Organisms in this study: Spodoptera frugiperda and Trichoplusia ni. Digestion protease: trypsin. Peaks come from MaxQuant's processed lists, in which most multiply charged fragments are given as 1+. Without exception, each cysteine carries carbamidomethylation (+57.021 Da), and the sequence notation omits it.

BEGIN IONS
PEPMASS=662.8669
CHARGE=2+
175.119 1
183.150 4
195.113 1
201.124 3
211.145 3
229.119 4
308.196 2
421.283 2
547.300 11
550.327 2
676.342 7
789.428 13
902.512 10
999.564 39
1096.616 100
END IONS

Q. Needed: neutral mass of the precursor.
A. With 1.00728 as the proton mass, (m/z − 1.00728) × 2 = 1323.719 Da.

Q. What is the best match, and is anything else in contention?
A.
1. VEPPLLEPQFR (confident, 99%)

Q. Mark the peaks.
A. 1096.616 y9; 999.564 y8; 789.428 y6; 547.300 y4; 902.512 y7; 676.342 y5; 183.150 internal PL-CO; 229.119 b2; 201.124 a2; 211.145 internal PL; 550.327 internal PPLLE; 421.283 internal PPLL; 308.196 internal PPL; 195.113 internal PP; 175.119 y1